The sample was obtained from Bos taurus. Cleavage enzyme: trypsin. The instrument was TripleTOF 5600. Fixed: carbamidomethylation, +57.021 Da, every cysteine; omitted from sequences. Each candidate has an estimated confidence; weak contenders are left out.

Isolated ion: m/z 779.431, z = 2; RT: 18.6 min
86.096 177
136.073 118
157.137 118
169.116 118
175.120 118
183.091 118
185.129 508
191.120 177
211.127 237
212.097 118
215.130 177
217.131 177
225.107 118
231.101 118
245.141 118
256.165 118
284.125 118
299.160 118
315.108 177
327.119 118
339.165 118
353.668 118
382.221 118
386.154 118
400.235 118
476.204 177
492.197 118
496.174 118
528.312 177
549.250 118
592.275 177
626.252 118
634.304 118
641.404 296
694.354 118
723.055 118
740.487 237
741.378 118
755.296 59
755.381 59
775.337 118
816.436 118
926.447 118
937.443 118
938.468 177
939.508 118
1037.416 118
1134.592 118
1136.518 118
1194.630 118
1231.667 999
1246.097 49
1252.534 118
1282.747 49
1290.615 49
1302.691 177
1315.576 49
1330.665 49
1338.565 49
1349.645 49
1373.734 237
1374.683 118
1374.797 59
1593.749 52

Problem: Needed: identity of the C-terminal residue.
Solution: R (arginine).

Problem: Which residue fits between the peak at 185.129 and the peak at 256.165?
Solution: With a residue mass of 71.037, alanine (A) matches the gap of 71.036.

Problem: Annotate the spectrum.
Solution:
  86.10 imm L/I
  157.14 a2
  175.12 y1
  185.13 b2
  256.17 b3
  382.22 y3-H2O
  400.24 y3
  641.40 y5
  740.49 y6
  1134.59 y9
  1231.67 y10
  1302.69 y11
  1373.73 y12

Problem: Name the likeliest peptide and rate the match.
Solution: AIAAPSCFVLKPQR
Assignment confidence: 99%

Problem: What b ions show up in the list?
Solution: b2 and b3.